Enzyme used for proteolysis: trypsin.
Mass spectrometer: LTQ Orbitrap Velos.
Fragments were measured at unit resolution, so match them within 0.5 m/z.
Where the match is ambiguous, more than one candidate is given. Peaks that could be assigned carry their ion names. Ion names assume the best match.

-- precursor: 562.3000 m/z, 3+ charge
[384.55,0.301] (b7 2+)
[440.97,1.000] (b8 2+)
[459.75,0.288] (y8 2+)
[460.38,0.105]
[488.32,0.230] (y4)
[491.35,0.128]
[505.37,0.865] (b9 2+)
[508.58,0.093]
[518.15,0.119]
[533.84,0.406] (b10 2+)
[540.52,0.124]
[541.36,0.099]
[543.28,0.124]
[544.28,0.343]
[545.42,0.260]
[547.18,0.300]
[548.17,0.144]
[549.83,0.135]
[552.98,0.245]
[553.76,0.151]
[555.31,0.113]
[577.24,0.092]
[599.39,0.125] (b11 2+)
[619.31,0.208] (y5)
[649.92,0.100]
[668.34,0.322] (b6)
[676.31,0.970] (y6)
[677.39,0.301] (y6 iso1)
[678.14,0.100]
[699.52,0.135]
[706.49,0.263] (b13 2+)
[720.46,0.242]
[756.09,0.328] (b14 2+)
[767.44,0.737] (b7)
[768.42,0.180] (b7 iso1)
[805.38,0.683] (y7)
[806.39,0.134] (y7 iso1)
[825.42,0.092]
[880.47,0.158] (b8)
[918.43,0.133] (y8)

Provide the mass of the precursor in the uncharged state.
It is 1683.878 Da, since (m/z − 1.00728) × 3 gives that value.

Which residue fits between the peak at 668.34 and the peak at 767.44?
The difference is 99.10, which corresponds to valine (V), residue mass 99.07.

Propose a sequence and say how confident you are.
HVVFGQVIEGMDVVR, 0.99